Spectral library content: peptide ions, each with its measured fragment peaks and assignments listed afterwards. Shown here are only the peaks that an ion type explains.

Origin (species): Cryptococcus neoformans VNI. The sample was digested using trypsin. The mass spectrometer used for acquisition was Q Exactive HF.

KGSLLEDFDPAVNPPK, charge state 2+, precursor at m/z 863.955
(70.066, 30)[immonium P] (72.081, 13)[immonium V] (84.045, 15)[immonium E-H2O] (84.081, 11)[immonium K-NH3] (86.097, 32)[immonium L/I]
(120.081, 6)[immonium F] (129.102, 32)[y1-H2O+] (147.113, 10)[y1+] (244.165, 9)[y2+] (258.144, 6)[GSL internal]
(323.207, 6)[y3-H2O+] (341.218, 100)[y3+] (386.237, 7)[b4+] (438.233, 10)[y4-NH3+] (455.261, 22)[y4+]
(499.323, 9)[b5+] (554.328, 5)[y5+] (722.419, 44)[y7+] (743.385, 6)[b7+]
P(correct): 99%

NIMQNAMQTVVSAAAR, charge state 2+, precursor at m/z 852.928
(72.081, 19)[immonium V] (86.097, 51)[immonium L/I] (104.053, 33)[immonium M] (175.118, 14)[y1+] (200.139, 87)[a2+]
(228.134, 100)[b2+] (243.109, 7)[QN internal] (246.155, 19)[y2+] (260.106, 18)[MQ internal] (317.192, 19)[y3+]
(331.177, 5)[a3+] (359.174, 27)[b3+] (374.149, 14)[MQN internal] (388.229, 13)[y4+] (475.261, 53)[y5+]
(487.233, 8)[b4+] (574.330, 43)[y6+] (584.248, 9)[b5-NH3+] (601.274, 11)[b5+] (655.283, 8)[b6-NH3+]
(672.312, 19)[b6+] (673.395, 19)[y7+] (774.445, 13)[y8+]
P(correct): 99%

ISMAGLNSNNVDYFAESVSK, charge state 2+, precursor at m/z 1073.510
(72.081, 14)[immonium V] (86.097, 41)[immonium L/I] (104.053, 37)[immonium M] (147.113, 14)[y1+] (234.145, 67)[y2+]
(314.153, 42)[b3-H2O+] (332.163, 23)[b3+] (333.213, 31)[y3+] (403.201, 27)[b4+] (420.245, 100)[y4+]
(432.229, 14)[a5+] (442.211, 48)[b5-H2O+] (460.222, 36)[b5+] (545.313, 37)[a6+] (549.286, 33)[y5+]
(555.294, 19)[b6-H2O+] (573.308, 33)[b6+] (620.322, 55)[y6+] (767.391, 18)[y7+]
P(correct): 99%

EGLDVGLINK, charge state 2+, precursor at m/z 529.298
(72.081, 27)[immonium V] (84.045, 4)[immonium E-H2O] (84.081, 4)[immonium K-NH3] (86.097, 100)[immonium L/I] (102.055, 11)[a1+]
(129.102, 16)[y1-H2O+] (130.086, 3)[y1-NH3+] (143.118, 3)[GL-CO internal] (147.113, 13)[y1+] (159.076, 2)[a2+]
(169.061, 7)[b2-H2O+] (171.112, 3)[GL internal] (187.071, 17)[b2+] (187.108, 7)[DV-CO internal] (201.123, 3)[LD-CO internal]
(215.102, 3)[DV internal] (228.134, 2)[IN internal] (229.118, 6)[LD internal] (243.145, 2)[y2-H2O+] (244.129, 6)[y2-NH3+]
(261.155, 32)[y2+] (272.160, 2)[a3+] (282.144, 15)[b3-H2O+] (284.196, 2)[GLI internal] (286.139, 2)[GLD internal]
(300.154, 3)[b3+] (357.212, 3)[y3-NH3+] (374.239, 20)[y3+] (385.207, 4)[GLDV internal] (397.171, 58)[b4-H2O+]
(398.239, 2)[GLIN internal] (415.181, 4)[b4+] (487.322, 5)[y4+] (496.238, 5)[b5-H2O+] (544.344, 79)[y5+]
(553.260, 13)[b6-H2O+] (643.413, 17)[y6+] (758.440, 14)[y7+]
P(correct): 99%

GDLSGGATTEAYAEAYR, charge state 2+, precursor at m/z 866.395
(86.097, 100)[immonium L/I] (136.075, 9)[immonium Y] (175.119, 23)[y1+] (201.123, 8)[LS internal] (258.144, 10)[a3+]
(273.120, 9)[SGGA internal] (286.140, 23)[b3+] (338.181, 21)[y2+] (355.160, 11)[b4-H2O+] (373.172, 44)[b4+]
(409.218, 34)[y3+] (430.193, 8)[b5+] (487.214, 9)[b6+] (538.260, 19)[y4+] (540.240, 21)[b7-H2O+]
(558.250, 23)[b7+] (609.298, 27)[y5+] (659.296, 10)[b8+] (742.332, 7)[b9-H2O+] (772.360, 11)[y6+]
(843.398, 11)[y7+]
P(correct): 99%